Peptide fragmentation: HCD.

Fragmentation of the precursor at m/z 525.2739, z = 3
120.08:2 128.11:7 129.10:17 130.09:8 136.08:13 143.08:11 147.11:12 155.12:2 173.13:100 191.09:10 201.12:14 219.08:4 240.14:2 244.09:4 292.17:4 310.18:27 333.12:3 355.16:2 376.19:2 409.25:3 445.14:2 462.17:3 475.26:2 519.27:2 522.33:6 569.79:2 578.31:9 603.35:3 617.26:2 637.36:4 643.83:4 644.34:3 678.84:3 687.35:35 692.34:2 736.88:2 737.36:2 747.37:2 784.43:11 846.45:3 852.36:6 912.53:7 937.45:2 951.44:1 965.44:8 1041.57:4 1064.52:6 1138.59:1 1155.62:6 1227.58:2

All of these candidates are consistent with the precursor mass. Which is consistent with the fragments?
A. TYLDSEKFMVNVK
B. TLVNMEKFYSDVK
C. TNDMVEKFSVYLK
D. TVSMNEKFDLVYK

D
How many b and y ions match? 2 for A, 2 for B, 5 for C and 15 for D.

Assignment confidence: 0.99
Fragment assignments: F immonium 120.08 | y1-H2O 129.10 | y1-NH3 130.09 | Y immonium 136.08 | y1 147.11 | a2 173.13 | internal-SM-CO 191.09 | b2 201.12 | internal-SM 219.08 | internal-NE 244.09 | y2-H2O 292.17 | y2 310.18 | internal-SMN 333.12 | internal-FDL 376.19 | y3 409.25 | internal-SMNE 462.17 | internal-FDLV 475.26 | parent-H2O^3 519.27 | y4 522.33 | y9-NH3^2 569.79 | y9^2 578.31 | y5 637.36 | y10^2 643.83 | y11-NH3^2 678.84 | y11^2 687.35 | y12^2 736.88 | y6 784.43 | y7 912.53 | b8 937.45 | y8 1041.57 | y9-NH3 1138.59 | y9 1155.62